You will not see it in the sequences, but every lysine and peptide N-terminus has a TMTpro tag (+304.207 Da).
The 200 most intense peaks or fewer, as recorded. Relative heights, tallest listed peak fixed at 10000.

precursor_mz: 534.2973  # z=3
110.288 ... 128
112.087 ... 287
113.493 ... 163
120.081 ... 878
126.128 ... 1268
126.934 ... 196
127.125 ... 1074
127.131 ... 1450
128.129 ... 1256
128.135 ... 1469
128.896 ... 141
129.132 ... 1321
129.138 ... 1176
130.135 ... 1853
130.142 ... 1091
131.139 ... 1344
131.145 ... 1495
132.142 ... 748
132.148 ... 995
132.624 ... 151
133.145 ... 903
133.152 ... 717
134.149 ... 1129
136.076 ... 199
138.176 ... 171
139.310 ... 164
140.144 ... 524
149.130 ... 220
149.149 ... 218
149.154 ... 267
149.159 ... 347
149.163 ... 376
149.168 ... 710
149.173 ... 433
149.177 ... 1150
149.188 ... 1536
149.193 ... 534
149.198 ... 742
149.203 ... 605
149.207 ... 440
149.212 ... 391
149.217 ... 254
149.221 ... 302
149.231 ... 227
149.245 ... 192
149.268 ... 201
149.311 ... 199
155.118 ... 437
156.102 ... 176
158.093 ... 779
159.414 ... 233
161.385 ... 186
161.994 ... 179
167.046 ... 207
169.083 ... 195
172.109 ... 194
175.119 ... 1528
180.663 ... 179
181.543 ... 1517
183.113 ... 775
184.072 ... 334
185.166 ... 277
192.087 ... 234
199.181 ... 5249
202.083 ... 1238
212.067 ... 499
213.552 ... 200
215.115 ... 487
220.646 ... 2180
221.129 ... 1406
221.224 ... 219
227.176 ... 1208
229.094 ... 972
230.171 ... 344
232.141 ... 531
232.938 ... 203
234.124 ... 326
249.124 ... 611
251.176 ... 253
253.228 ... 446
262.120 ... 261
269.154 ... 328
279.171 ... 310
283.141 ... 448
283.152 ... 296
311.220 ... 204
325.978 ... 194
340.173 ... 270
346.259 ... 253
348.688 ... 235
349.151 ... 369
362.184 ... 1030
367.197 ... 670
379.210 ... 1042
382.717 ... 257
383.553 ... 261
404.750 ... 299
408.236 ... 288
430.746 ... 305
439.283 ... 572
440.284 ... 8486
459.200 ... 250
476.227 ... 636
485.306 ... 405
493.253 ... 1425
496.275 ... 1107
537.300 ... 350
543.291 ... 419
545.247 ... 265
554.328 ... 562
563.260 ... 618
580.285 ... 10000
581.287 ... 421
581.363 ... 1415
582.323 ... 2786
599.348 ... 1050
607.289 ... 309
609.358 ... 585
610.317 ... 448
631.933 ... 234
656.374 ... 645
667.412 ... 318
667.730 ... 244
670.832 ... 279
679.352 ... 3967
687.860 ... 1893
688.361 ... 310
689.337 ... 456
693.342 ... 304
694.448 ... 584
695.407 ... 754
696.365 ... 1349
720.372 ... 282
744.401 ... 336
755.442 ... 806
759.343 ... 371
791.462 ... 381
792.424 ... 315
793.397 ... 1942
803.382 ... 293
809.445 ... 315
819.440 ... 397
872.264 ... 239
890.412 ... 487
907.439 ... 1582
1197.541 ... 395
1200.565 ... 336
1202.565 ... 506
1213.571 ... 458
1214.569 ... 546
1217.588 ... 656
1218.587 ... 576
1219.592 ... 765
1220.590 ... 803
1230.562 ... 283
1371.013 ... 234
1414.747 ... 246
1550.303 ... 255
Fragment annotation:
  175.119 y1 +R
  232.141 y2 +G
  379.210 y3 +F
  493.253 y4 +N
  580.285 y5 +S
  679.352 y6 +V
  793.397 y7 +N
  907.439 y8 +N
  694.448 b3 +LLY
  158.093 y1-NH3
  215.115 y2-NH3
  362.184 y3-NH3
  476.227 y4-NH3
  563.260 y5-NH3
  890.412 y8-NH3
  791.462 b4-NH3
  349.151 int(SNF)
  112.087 immonium R-NH3
  120.081 immonium F
  136.076 immonium Y
  126.128 tag reporter
  127.125 tag reporter
  127.131 tag reporter
  128.129 tag reporter
  128.135 tag reporter
  129.132 tag reporter
  129.138 tag reporter
  130.135 tag reporter
  130.142 tag reporter
  131.139 tag reporter
  131.145 tag reporter
  132.142 tag reporter
  132.148 tag reporter
  133.145 tag reporter
  133.152 tag reporter
  134.149 tag reporter
  581.287 y5 M+1
Peptide: LLYNNVSNFGR
Reliability: 0.95
Formula: C66[13C]7H114N18[15N]2O20 | Monoisotopic mass: 1599.8694 Da | Error: +0.4 ppm | Intensity explained: 40% | Bonds covered: 8 of 10 | Order not shown by the fragments: L1-Y3

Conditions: Material from Mus musculus was analysed. Experimental condition: strain: Ts65Dn x B6C3F1 offspring; material: cerebral cortex synaptic fraction; extract: Triton-insoluble synaptic fraction. Protein digestion was performed with trypsin. The mass spectrometer was Orbitrap Fusion.